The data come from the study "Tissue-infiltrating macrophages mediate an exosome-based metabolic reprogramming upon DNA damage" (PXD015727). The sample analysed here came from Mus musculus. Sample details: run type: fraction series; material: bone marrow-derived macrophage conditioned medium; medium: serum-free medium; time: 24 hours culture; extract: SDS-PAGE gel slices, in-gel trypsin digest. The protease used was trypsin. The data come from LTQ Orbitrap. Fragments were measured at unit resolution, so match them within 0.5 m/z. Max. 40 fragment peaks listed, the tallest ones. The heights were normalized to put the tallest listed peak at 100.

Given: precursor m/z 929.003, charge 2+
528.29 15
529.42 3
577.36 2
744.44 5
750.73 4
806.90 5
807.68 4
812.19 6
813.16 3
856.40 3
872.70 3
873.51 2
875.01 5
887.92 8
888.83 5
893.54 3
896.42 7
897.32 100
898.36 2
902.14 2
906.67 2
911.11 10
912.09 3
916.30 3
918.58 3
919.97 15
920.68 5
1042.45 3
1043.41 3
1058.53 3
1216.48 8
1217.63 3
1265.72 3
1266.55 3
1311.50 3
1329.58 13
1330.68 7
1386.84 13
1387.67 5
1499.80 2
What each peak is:
ion	m/z
y7+	744.44
y9+ +WK	1058.53
y11+ +GT	1216.48
y13+ +GL	1386.84
y14+ +I	1499.80
b5+ or y5+	528.29
b12+ or y12+	1329.58
prec-H2O++	919.97
y11+ isotope	1217.63
y13+ isotope	1387.67
Putative peptide: M(ox)PLIGLGTWKSEPGQVK (0.99)
Matched intensity: 28%
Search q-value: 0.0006
Measured neutral mass: 1855.991 Da